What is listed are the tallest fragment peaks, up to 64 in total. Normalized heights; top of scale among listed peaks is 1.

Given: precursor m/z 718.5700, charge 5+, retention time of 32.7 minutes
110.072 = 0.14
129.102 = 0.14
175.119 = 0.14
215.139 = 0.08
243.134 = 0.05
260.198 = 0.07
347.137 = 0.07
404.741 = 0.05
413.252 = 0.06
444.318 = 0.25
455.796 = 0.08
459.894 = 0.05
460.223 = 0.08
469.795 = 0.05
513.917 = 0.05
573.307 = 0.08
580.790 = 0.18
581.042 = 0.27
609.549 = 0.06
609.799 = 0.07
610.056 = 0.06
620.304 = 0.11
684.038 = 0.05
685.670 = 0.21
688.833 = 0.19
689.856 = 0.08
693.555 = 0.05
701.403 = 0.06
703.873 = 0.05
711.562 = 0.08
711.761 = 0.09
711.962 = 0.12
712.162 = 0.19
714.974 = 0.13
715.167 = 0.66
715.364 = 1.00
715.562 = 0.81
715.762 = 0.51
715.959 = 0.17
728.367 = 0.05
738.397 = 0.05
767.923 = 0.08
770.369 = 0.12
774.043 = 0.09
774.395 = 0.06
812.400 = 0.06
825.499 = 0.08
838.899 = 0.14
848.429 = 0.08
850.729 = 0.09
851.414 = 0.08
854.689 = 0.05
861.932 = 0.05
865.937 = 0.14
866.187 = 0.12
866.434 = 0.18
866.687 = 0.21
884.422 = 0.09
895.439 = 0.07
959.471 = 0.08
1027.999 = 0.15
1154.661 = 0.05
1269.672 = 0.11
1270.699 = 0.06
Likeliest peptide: KALRLENITDDHKHQIHYHYGRFQEFHR
Chance of being right: 99%
Runners-up: n/a
PTMs: none | Formula: C161H238N52O43 | Error: +2.8 ppm | Protein match: Interferon-induced protein with tetratricopeptide repeats 5 (IFIT5, Q13325) | Residues: 363-390 | Species: Homo sapiens | Precursor neutral mass: 3587.814 Da
Peak labels:
- 715.364: parent-NH3^5 13C
- 715.562: parent-NH3^5 13C2
- 715.167: parent-NH3^5
- 715.762: parent-NH3^5 13C3
- 685.670: y15+++
- 688.833: y10++
- 1027.999: y15++
- 110.072: immonium H
- 838.899: y12++
- 175.119: y1
- 714.974: parent-H2O^5
- 770.369: y11++
- 620.304: y9++
- 1269.672: b11
- 850.729: y19+++
- 884.422: y20+++
- 774.043: y17+++
- 959.471: y14++
- 767.923: b13++
- 825.499: b7
- 895.439: y13++
- 812.400: y18+++
- 413.252: b7++
- 1154.661: b10
- 703.873: b12++
- 513.917: y11+++
- 684.038: b17+++
- 469.795: b8++
- 404.741: b7-NH3++
- 738.397: b18+++
- 728.367: y16+++

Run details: The biological material was derived from Homo sapiens. The proteins underwent trypsin digestion. Note that fragmentation was by HCD.